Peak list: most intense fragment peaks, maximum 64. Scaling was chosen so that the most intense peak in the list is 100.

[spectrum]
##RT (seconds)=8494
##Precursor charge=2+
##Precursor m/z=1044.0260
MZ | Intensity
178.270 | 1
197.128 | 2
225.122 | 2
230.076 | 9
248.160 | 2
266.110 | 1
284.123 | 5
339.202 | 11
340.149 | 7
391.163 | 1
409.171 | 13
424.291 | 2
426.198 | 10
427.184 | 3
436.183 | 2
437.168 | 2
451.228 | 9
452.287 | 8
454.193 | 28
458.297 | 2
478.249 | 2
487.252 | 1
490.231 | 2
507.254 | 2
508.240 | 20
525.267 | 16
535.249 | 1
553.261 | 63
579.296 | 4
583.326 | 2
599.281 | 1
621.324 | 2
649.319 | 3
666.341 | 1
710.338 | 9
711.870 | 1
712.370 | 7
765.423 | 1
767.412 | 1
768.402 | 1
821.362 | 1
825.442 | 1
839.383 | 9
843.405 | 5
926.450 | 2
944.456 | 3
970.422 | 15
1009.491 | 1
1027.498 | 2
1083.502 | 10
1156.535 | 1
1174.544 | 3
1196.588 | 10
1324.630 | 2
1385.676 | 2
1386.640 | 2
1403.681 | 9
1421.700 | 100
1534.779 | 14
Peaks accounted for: a2 = 197.128, b2 = 225.122, internal DN = 230.076, y2 = 248.160, internal IPQ = 339.202, b3 = 340.149, a4 = 426.198, b4-H2O = 436.183, b4-NH3 = 437.168, internal IPQL = 452.287, b4 = 454.193, y4 = 478.249, a5 = 525.267, b5-H2O = 535.249, b5 = 553.261, y5 = 579.296, internal PQLIM = 583.326, b6-NH3 = 649.319, b6 = 666.341, y6 = 710.338, internal PQLIME = 712.370, y7-H2O = 821.362, y7 = 839.383, y8 = 970.422, y9 = 1083.502, y10 = 1196.588, y11 = 1324.630, y12-H2O = 1403.681, y12 = 1421.700, y13 = 1534.779
Top candidate: (-17.03)-QIDNVIPQLIMEMTTETK
Estimated probability: 99%
Theoretical neutral mass: 2086.0326 Da
Error: +2.3 ppm
Intensity explained: 80%
Bond coverage: 14 of 17
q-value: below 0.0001
Measured neutral mass: 2086.037 Da
Residues the ladder does not order: Q1-I2, T15-E16, T17-K18

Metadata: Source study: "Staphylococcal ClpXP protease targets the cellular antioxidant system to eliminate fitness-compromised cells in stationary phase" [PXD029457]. The biological source of the sample is Staphylococcus aureus. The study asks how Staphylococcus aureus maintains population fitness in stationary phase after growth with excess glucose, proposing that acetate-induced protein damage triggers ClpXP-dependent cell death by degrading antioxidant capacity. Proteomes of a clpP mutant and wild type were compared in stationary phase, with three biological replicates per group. The peptides come from proteins digested with trypsin. The peptides were measured on Orbitrap Fusion Lumos.